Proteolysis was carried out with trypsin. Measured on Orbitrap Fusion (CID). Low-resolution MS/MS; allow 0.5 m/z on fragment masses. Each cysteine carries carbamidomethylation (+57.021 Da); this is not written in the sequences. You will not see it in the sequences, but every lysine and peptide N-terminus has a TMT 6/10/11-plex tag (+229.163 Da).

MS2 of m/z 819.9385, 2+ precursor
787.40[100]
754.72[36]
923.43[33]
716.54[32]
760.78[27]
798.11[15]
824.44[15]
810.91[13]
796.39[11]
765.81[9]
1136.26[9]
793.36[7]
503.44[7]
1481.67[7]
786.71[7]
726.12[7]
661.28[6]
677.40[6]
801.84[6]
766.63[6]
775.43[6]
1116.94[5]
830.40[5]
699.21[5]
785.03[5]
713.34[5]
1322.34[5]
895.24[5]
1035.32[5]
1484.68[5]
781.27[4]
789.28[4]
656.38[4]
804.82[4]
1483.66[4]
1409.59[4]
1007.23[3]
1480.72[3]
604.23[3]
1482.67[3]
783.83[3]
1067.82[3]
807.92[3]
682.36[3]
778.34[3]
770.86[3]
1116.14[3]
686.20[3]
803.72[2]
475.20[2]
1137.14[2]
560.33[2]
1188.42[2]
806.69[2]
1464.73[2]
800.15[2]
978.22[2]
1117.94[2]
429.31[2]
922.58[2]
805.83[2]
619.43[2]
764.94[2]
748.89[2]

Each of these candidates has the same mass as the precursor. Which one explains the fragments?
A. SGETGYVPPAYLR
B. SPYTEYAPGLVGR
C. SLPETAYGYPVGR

Candidate A. Matched b and y ions per candidate: 14 for A, 2 for B and 4 for C.

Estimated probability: 99%
Assigned peaks: 619.43: y5 | 716.54: y6 | 503.44: b3 | 604.23: b4 | 661.28: b5 | 824.44: b6 | 923.43: b7 | 1464.73: b12 | 475.20: a3 | 796.39: a6 | 810.91: parent-H2O++